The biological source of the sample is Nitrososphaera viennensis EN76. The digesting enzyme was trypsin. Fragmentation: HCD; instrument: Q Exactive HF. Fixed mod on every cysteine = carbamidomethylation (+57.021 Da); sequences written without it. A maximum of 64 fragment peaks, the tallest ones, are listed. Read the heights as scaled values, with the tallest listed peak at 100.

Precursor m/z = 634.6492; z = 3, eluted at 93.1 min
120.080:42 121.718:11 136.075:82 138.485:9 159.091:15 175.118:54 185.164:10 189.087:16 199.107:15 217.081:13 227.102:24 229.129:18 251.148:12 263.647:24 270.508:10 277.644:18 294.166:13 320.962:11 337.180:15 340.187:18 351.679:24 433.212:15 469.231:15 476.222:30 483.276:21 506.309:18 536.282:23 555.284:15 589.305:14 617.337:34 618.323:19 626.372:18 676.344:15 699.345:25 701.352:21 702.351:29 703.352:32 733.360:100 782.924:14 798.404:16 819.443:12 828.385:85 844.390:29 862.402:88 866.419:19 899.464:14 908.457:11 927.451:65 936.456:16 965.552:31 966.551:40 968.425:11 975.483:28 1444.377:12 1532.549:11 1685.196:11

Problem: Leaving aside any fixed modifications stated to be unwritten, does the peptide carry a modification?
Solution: No, nothing to report.

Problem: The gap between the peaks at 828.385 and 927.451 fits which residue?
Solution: Here the gap is 99.066, a match for valine (V) with its residue mass of 99.068.

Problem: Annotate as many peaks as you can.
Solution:
175.118: y1 +R
476.222: y3 +WD
589.305: y4 +L
676.344: y5 +S
733.360: y6 +G
862.402: y7 +E
975.483: y8 +I
251.148: b2 +LH
536.282: b5 +DGL
699.345: b6 +Y
828.385: b7 +E
927.451: b8 +V
844.390: y7-H2O
136.075: imm Y
159.091: imm W

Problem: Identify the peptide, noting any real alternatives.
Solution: LHDGLYEVIEGSLWDR (confidence 0.99)